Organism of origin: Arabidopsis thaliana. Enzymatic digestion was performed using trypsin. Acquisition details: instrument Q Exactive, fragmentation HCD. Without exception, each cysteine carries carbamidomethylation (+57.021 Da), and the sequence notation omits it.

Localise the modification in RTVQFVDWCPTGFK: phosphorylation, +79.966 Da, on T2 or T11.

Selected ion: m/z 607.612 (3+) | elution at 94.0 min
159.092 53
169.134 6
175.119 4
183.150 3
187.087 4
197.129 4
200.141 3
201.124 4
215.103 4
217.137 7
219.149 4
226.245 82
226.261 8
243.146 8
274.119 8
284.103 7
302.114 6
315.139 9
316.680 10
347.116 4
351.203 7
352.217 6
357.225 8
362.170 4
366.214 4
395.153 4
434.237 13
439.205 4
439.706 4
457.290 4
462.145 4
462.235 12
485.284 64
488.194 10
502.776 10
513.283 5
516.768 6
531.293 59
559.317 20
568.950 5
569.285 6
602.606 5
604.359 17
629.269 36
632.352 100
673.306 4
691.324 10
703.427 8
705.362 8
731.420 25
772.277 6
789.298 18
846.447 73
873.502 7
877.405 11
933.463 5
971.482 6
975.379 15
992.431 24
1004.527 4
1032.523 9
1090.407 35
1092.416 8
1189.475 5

The modified site is T11, giving RTVQFVDWCPT(+79.97)GFK. The assignment to T11 agrees with b4 at 485.284, b5 at 632.352 and b7 at 846.447, while the assignment to T2 does not.

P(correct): 99%
Marked peaks: {"b5": 632.352, "b7": 846.447, "b4": 485.284, "y5-H3PO4": 531.293, "imm(W)": 159.092, "y5": 629.269, "y8": 1090.407, "b6": 731.420, "y8-H3PO4": 992.431, "y6": 789.298, "a5": 604.359, "y7": 975.379, "y4-H3PO4": 434.237, "y7-H3PO4": 877.405, "y6-H3PO4": 691.324, "y7++": 488.194, "b5++": 316.680, "b8": 1032.523, "y5++": 315.139, "a6": 703.427, "b3": 357.225, "DW-CO internal": 274.119, "b4++": 243.146, "y3": 351.203, "DW internal": 302.114, "y6-NH3": 772.277, "b8++": 516.768, "y9": 1189.475, "a4": 457.290, "VD internal": 215.103, "y7-H3PO4++ isotope": 439.706, "y7-H3PO4++": 439.205, "FVD internal": 362.170, "TV internal": 201.124, "a8": 1004.527, "b6++": 366.214, "WC internal": 347.116, "DWC internal": 462.145, "y6++": 395.153}